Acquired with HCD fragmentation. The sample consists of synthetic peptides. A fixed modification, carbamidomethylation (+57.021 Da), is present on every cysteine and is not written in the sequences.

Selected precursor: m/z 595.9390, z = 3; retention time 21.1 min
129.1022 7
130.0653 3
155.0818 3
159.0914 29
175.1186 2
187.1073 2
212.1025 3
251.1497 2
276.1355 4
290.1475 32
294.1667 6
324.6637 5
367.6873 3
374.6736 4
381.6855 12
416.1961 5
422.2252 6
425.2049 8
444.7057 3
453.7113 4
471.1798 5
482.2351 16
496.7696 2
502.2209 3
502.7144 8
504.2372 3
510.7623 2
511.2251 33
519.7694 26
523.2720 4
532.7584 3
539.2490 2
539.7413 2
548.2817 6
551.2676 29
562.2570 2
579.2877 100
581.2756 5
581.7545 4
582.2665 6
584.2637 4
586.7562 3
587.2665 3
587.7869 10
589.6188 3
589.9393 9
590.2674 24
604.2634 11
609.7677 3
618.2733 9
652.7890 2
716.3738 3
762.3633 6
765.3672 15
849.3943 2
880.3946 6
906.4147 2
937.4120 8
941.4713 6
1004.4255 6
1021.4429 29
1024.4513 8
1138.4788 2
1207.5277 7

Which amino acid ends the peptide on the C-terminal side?
Arginine [R].

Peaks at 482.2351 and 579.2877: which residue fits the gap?
Subtraction gives 97.0526, which matches the residue mass of proline (P) (97.0528).

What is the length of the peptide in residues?
Peptide length = 15 residues.

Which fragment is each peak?
175.1186 -> y1+ +R; 482.2351 -> y4+ +GSY; 579.2877 -> y5+ +P; 290.1475 -> y5++; 765.3672 -> y6+ +W; 880.3946 -> y7+ +D; 937.4120 -> y8+ +G; 1024.4513 -> y9+ +S; 1138.4788 -> y10+ +N; 618.2733 -> y11++ +P; 294.1667 -> b2+ +RH; 422.2252 -> b3+ +Q; 551.2676 -> b4+ +E; 276.1355 -> b4++; 324.6637 -> b5++ +P; 762.3633 -> b6+ +N; 381.6855 -> b6++; 849.3943 -> b7+ +S; 425.2049 -> b7++; 906.4147 -> b8+ +G; 453.7113 -> b8++; 1021.4429 -> b9+ +D; 511.2251 -> b9++; 1207.5277 -> b10+ +W; 604.2634 -> b10++; 652.7890 -> b11++ +P; 562.2570 -> y5-NH3+; 374.6736 -> y6-NH3++; 609.7677 -> y11-NH3++; 416.1961 -> b7-H2O++; 444.7057 -> b8-H2O++; 1004.4255 -> b9-NH3+; 502.2209 -> b9-H2O++; 502.7144 -> b9-NH3++; 523.2720 -> a4+; 589.9393 -> precursor-H2O+++; 590.2674 -> precursor-NH3+++; 155.0818 -> internal PG; 212.1025 -> internal PN; 471.1798 -> internal PNSGD; 159.0914 -> imm W

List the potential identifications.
{"RHQEPNSGDWPGSYR": 0.99}

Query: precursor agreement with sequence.
Calc. m/z 595.9399, error -1.5 ppm.

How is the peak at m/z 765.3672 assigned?
m/z 765.3672, ion y6+, the last 6 residues (WPGSYR), charge 1+.

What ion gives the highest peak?
Assignment for m/z 579.2877: y5+, i.e. the last 5 residues (PGSYR), charge 1+.

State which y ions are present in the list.
y1, y4, y5, y6, y7, y8, y9, y10 and y11.